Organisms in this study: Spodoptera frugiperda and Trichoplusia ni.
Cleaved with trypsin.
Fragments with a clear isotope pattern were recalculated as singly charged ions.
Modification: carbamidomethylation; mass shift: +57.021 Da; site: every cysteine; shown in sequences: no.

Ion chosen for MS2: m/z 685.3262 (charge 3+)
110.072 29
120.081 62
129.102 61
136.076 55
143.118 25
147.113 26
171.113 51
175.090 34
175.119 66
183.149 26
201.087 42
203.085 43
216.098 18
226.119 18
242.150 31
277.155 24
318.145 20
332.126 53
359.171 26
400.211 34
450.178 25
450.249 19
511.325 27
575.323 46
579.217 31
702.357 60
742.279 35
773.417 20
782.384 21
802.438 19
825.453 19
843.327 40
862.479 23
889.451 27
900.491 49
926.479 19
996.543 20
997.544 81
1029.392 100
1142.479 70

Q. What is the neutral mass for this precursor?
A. By the relation M = (m/z − 1.00728) × 3, M is 2052.957 Da.

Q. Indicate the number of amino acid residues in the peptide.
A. The peptide has 17 residues.

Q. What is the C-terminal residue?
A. R (arginine).

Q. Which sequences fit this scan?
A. TNKPFNPLLGETYECDR
ID confidence: 99%

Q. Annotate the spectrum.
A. immonium F = 120.081 | immonium Y = 136.076 | int(LG-CO) = 143.118 | int(LG) = 171.113 | y1 = 175.119 | b2 = 216.098 | int(PFN) = 359.171 | b7++ = 400.211 | y3 = 450.178 | y4 = 579.217 | b6 = 702.357 | y5 = 742.279 | b7-NH3 = 782.384 | y6 = 843.327 | y8 = 1029.392 | y9 = 1142.479

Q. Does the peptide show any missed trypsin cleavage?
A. There are none.

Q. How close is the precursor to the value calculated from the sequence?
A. The error is -0.4 ppm relative to the theoretical m/z of 685.3264.

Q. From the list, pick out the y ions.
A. y1, y3, y4, y5, y6, y8 and y9.

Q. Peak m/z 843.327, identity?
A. That peak, m/z 843.327, is y6: the last 6 residues (TYECDR), charge 1+.